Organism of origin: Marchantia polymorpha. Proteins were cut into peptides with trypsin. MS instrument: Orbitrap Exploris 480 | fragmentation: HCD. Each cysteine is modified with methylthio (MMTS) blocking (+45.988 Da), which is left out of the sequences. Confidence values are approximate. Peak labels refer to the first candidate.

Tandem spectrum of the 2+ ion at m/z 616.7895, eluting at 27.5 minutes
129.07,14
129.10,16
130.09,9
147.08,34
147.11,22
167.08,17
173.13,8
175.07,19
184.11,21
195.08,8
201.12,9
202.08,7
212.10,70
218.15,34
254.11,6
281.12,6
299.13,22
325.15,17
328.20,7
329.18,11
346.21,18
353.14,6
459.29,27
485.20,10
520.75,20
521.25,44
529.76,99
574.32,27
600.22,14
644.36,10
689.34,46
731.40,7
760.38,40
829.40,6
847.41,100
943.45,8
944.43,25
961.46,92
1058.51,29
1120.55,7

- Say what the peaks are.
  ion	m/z
y1-H2O	129.10
y1-NH3	130.09
a2	147.08
y1	147.11
b2	175.07
internal PN-CO	184.11
y2-NH3	201.12
internal NS	202.08
internal PN	212.10
y2	218.15
b3-H2O	254.11
internal SPN-H2O	281.12
internal SPN	299.13
y3-H2O	328.20
y3-NH3	329.18
y3	346.21
y4	459.29
internal PNSAD	485.20
y10-H2O 2+	520.75
y10-NH3 2+	521.25
y10 2+	529.76
y5	574.32
internal PNSADD	600.22
y6	689.34
y7	760.38
y8-H2O	829.40
y8	847.41
y9-H2O	943.45
y9-NH3	944.43
y9	961.46
y10	1058.51

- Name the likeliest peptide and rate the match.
  SSPNSADDLQAK, probability 99%